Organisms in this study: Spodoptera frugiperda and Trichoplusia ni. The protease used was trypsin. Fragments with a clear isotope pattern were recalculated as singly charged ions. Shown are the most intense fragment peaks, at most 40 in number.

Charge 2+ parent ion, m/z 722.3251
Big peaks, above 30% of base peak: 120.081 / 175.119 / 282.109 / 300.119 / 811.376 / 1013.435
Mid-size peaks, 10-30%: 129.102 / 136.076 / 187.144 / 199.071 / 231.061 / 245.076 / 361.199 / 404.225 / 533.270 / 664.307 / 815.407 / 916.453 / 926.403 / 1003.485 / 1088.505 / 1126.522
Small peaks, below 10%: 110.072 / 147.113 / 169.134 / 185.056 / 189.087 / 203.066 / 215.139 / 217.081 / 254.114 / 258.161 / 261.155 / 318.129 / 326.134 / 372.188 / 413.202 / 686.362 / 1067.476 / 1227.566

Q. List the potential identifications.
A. DTTISDFMEQTR (0.99)

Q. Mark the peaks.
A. 175.119 y1, 404.225 y3, 533.270 y4, 664.307 y5, 811.376 y6, 926.403 y7, 1013.435 y8, 1126.522 y9, 1227.566 y10, 217.081 b2, 318.129 b3, 199.071 b2-H2O, 300.119 b3-H2O, 413.202 b4-H2O, 189.087 a2, 185.056 internal SD-H2O, 187.144 internal TI-CO, 203.066 internal SD, 215.139 internal TI, 120.081 Imm-F

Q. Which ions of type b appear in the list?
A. b2 and b3.